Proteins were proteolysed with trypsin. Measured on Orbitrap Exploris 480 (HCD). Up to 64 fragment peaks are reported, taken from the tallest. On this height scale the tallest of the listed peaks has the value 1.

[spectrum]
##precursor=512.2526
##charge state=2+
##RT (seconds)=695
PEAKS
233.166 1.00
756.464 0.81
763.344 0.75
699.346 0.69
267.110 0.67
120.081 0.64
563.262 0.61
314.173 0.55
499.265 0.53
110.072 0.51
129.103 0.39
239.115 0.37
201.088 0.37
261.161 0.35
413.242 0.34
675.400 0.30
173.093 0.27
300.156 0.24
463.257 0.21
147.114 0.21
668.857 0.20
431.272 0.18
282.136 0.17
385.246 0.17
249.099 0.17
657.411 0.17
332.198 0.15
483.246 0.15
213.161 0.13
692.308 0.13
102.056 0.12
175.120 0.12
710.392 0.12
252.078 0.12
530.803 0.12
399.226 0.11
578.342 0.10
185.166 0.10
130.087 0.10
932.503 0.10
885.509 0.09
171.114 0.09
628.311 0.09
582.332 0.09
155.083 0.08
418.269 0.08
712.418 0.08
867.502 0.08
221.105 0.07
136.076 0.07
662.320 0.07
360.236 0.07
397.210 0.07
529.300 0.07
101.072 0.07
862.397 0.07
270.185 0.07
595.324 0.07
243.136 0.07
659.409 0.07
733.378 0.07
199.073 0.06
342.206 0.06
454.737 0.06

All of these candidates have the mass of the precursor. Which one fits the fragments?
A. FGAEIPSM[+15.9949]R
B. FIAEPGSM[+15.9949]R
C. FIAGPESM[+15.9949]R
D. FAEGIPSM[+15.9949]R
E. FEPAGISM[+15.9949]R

Answer: B (FIAEPGSM[+15.9949]R). Tally of matched b and y ions: 1 for A, 7 for B, 5 for C, 1 for D and 1 for E.

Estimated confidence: near certain
Marked peaks:
y(1): 175.12
y(5): 563.26
y(5)++: 282.14
y(6): 692.31
y(7): 763.34
b(2): 261.16
b(3): 332.20
y(5)-CH4SO: 499.27
y(6)-CH4SO: 628.31
y(7)-CH4SO: 699.35
a(2): 233.17
internal IAE: 314.17
imm E: 102.06
imm F: 120.08
Probable second peptide in the scan: AEFEKEQPFAGKR, 3+, precursor 512.93. Ions: b(2) 201.09, y(3) 360.24, y(4) 431.27, y(5) 578.34, y(6) 675.40, b(7) 862.40, y(8) 932.50